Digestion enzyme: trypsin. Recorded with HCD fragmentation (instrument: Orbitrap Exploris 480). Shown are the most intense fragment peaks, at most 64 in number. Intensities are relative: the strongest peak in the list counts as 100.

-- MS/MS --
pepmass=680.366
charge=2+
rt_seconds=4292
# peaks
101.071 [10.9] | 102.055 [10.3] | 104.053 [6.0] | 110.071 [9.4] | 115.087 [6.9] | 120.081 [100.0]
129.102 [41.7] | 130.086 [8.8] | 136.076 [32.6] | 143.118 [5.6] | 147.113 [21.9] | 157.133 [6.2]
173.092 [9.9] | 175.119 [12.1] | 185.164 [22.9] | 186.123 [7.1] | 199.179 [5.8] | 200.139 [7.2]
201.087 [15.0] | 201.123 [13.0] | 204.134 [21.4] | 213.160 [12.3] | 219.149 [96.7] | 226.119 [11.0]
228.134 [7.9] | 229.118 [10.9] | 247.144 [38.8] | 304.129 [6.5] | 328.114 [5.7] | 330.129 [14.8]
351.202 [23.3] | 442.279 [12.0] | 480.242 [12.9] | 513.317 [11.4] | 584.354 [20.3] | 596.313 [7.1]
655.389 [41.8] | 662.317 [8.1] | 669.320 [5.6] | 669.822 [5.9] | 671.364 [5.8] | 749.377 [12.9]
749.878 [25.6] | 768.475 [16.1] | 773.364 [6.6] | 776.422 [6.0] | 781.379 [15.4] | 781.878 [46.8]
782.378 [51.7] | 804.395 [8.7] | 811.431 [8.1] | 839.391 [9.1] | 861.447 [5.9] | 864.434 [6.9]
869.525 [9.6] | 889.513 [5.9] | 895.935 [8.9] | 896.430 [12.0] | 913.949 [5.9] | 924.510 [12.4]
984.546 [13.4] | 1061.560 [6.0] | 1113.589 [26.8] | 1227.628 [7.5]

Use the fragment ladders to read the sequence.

Precursor at m/z 680.366 and 2+, hence neutral mass 1358.717 Da.

The y series goes from the C-terminus, and its starting value is water plus a proton (19.018):
y1 175.119: +156.101 = R
y? 442.279: +267.160 = a gap (residues unknown)
y? 513.317: +71.038 = A
y? 584.354: +71.037 = A
y? 655.389: +71.035 = A
y? 768.475: +113.086 = L/I
y? 869.525: +101.050 = T
y? 984.546: +115.021 = D
y? 1113.589: +129.043 = E
From the final y ion to the full peptide (MH+): 246.14 = maybe F + V; order not shown

These steps get as far as <246.14>EDTLAAA<267.160>R, leaving the gaps open. I and L are not distinguished.

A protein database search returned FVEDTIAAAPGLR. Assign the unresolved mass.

- FV: calculated 246.137, observed 246.14
- PGL: calculated 267.158, observed 267.160
The peptide's calculated mass is 1358.719 Da.

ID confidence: almost certain, 99%
Peak annotations: 102.06 (imm E), 120.08 (imm F), 175.12 (y1), 219.15 (a2), 226.12 (internal APG), 247.14 (b2), 442.28 (y4), 513.32 (y5), 584.35 (y6), 655.39 (y7), 671.36 (precursor-H2O++), 768.48 (y8), 869.53 (y9), 984.55 (y10), 1113.59 (y11)